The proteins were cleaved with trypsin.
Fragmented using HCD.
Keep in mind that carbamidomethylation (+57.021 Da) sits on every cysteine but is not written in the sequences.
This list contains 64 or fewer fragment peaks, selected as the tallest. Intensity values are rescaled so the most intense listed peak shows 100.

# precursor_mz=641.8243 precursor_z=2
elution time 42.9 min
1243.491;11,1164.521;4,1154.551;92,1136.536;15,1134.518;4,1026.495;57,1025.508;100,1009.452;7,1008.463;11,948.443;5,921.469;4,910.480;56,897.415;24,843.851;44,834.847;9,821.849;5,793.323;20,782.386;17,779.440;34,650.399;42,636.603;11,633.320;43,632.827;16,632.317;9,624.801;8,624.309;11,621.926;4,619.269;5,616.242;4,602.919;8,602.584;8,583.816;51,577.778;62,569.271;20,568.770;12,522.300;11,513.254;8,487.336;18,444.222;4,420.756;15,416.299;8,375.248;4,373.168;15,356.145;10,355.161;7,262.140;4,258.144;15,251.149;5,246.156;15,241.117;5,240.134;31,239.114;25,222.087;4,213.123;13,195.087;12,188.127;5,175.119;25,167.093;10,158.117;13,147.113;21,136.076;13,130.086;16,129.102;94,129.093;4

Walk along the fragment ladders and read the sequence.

Charge 2+ and m/z 641.8243 put the neutral mass of the precursor at 1281.634 Da.

The y ladder begins at 19.018 (water plus a proton) and is read from the C-terminus:
y1 147.113: +128.095 = K
y3 416.299: +269.186 = a gap that could be L/I + R
y4 487.336: +71.037 = A
y5 650.399: +163.063 = Y
y6 779.440: +129.041 = E
y7 910.480: +131.040 = M
y8 1025.508: +115.028 = D
y9 1154.551: +129.043 = E
Going from the last y ion to the whole peptide (MH+): 128.09 = K

With a proton (1.007) as the starting point, the b ladder from the N-terminus reads:
b2 258.144: +257.137 = a gap that could be E + K, or R + T
b3 373.168: +115.024 = D
b? 1136.536: +763.368 = residues left unassigned
Delta (MH+ - H2O - last b): 128.09 = K

These singly charged ions give only part of the sequence: KEDMEYA{269.186}K.

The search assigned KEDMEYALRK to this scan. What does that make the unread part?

LR weighs 269.185, for the gap of 269.186.
Its calculated mass is 1281.639 Da, and the precursor gives 1281.634.

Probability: 0.99
What each peak is: 1025.508 y8+; 129.102 y1-H2O+; 1154.551 y9+; 577.778 y9++; 910.480 y7+; 633.320 precursor-NH3++; 650.399 y5+; 779.440 y6+; 240.134 b2-H2O+; 147.113 y1+; 569.271 y9-NH3++; 487.336 y4+; 632.827 precursor-H2O++; 130.086 y1-NH3+; 373.168 b3+; 258.144 b2+; 1136.536 b9+; 136.076 Y immonium; 568.770 b9++; 356.145 b3-NH3+; 513.254 y8++; 416.299 y3+; 355.161 b3-H2O+; 241.117 b2-NH3+